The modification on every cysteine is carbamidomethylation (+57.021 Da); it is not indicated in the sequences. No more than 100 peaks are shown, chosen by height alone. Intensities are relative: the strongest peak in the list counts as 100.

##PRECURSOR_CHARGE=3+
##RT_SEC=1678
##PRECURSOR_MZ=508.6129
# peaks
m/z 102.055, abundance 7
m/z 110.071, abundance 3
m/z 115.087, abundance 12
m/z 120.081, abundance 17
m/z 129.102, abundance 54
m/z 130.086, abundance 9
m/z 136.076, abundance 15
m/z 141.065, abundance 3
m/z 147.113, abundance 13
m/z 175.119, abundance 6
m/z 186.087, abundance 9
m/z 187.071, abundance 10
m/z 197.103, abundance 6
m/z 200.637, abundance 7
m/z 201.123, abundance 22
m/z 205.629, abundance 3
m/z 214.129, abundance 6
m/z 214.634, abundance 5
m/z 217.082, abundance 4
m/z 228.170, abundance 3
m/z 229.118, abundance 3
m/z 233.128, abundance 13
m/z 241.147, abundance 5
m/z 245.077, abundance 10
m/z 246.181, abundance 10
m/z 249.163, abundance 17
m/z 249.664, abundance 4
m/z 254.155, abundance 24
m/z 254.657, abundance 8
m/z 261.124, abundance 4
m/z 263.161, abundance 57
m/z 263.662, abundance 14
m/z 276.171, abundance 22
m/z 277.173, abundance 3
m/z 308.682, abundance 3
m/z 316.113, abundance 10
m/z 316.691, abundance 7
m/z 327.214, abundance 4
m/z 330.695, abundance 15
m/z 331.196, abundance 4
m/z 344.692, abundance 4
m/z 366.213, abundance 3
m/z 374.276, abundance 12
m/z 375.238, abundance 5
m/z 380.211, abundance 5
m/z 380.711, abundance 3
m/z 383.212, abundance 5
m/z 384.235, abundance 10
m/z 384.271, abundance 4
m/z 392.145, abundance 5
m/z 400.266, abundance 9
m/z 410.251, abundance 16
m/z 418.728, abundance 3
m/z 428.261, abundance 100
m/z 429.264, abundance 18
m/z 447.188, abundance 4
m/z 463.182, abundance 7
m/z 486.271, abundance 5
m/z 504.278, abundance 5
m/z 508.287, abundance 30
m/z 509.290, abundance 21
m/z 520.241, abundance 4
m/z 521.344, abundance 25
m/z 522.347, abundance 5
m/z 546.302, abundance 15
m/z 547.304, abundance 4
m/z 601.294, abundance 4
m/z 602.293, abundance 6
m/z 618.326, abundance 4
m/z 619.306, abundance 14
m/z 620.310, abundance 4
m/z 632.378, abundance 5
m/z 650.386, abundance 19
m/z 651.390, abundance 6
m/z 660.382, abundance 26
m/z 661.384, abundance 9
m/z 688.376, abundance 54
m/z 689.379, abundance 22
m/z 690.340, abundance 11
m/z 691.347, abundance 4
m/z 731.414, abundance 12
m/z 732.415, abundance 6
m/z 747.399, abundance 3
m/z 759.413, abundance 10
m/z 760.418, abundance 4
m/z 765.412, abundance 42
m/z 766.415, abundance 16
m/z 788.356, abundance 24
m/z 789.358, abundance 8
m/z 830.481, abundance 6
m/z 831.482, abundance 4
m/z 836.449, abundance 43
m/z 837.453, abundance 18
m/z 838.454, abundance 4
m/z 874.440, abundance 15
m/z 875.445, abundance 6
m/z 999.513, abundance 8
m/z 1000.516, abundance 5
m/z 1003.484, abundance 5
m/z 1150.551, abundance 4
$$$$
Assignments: 102.055 is imm. E, 120.081 is imm. F, 129.102 is y1-H2O, 130.086 is y1-NH3, 136.076 is imm. Y, 147.113 is y1, 187.071 is int(AD), 197.103 is b2-NH3, 205.629 is b4-H2O++, 214.129 is b2, 214.634 is b4++, 217.082 is int(DE-CO), 228.170 is y2-H2O, 233.128 is int(PY-CO), 245.077 is int(DE), 246.181 is y2, 254.155 is b5-H2O++, 254.657 is b5-H2O++ 13C, 261.124 is int(PY), 263.161 is b5++, 263.662 is b5++ 13C, 276.171 is int(FK), 277.173 is int(FK) 13C, 316.113 is int(ADE), 316.691 is y5-H2O++, 327.214 is b3, 344.692 is b6++, 374.276 is y3, 375.238 is int(FKV), 380.211 is b7++, 380.711 is b7++ 13C, 383.212 is y6++, 392.145 is int(DEF), 400.266 is a4, 410.251 is b4-H2O, 418.728 is y7++, 428.261 is b4, 429.264 is b4 13C, 447.188 is int(PYAD), 463.182 is int(ADEF), 504.278 is int(EFKV), 520.241 is int(DEFK), 521.344 is y4, 522.347 is y4 13C, 632.378 is y5-H2O, 650.386 is y5, 651.390 is y5 13C, 660.382 is a6, 661.384 is a6 13C, 688.376 is b6, 689.379 is b6 13C, 731.414 is a7, 732.415 is a7 13C, 747.399 is y6-H2O, 759.413 is b7, 760.418 is b7 13C, 765.412 is y6, 766.415 is y6 13C, 836.449 is y7, 837.453 is y7 13C, 838.454 is y7 13C2, 874.440 is b8, 875.445 is b8 13C, 999.513 is y8, 1000.516 is y8 13C, 1003.484 is b9, 1150.551 is b10
Top candidate: GRLTPYADEFKVK
Probability: 99%
PTMs: none; Molecular formula: C70H110N18O20; Monoisotopic mass: 1522.8144 Da; Intensity explained: 76%; From protein: Apolipoprotein A-IV (APOA4, P06727); Order taken from the database: G1-R2

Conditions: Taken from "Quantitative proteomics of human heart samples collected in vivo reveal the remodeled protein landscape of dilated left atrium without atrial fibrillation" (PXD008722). The sample comes from Homo sapiens. Recorded for this sample: material: right atrium biopsy; clinical group: mitral valve regurgitation; fraction: 6. Proteins were digested with trypsin. The instrument was Q Exactive, and the fragmentation method was HCD.